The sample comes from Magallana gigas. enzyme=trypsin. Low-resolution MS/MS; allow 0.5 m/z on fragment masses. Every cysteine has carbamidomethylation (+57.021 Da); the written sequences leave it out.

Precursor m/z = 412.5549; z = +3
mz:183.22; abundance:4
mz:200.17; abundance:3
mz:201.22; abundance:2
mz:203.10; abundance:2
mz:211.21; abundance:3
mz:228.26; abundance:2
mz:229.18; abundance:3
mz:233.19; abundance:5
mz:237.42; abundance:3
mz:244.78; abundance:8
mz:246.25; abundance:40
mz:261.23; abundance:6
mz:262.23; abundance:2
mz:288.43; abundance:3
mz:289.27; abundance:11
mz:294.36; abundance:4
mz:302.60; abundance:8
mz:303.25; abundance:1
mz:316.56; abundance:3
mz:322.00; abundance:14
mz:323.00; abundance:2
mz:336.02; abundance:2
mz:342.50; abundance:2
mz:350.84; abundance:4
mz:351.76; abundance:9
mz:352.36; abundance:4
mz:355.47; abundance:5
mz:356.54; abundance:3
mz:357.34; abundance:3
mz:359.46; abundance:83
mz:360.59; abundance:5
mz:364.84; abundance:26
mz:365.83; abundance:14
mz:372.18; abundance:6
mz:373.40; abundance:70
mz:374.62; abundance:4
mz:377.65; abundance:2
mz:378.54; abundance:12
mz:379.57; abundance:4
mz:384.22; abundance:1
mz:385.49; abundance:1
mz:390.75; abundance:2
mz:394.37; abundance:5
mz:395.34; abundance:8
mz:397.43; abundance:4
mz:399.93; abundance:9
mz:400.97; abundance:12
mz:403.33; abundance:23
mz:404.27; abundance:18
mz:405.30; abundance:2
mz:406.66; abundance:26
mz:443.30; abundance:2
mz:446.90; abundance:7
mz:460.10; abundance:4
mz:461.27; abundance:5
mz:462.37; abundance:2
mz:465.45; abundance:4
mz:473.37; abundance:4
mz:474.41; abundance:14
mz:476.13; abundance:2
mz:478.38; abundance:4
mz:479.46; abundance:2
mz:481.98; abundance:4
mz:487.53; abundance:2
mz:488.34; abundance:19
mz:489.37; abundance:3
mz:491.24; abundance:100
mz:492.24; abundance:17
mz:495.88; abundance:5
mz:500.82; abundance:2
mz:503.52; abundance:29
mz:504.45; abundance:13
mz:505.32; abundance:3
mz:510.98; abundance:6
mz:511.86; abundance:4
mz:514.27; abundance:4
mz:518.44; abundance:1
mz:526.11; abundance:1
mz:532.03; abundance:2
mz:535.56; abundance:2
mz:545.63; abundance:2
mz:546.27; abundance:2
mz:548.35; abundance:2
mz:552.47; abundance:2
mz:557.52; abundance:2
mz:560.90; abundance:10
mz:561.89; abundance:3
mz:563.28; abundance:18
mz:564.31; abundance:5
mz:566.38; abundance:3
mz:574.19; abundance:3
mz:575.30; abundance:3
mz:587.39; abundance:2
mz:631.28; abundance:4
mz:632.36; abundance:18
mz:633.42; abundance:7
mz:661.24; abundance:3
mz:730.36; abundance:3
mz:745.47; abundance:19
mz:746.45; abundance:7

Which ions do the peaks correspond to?
- y2 +NR, 289.27
- y4 +SD, 491.24
- y4^2+, 246.25
- b4, 478.38
- b6 +PG, 632.36
- b7 +I, 745.47
- b7^2+, 373.40
- b9^2+ +SD, 474.41
- a2, 200.17
- p-H2O^3+, 406.66
- b4 13C, 479.46
- y4 13C, 492.24
- b6 13C, 633.42
- b7 13C, 746.45

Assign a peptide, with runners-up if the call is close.
  NLHLPGISDNR	confident, 99%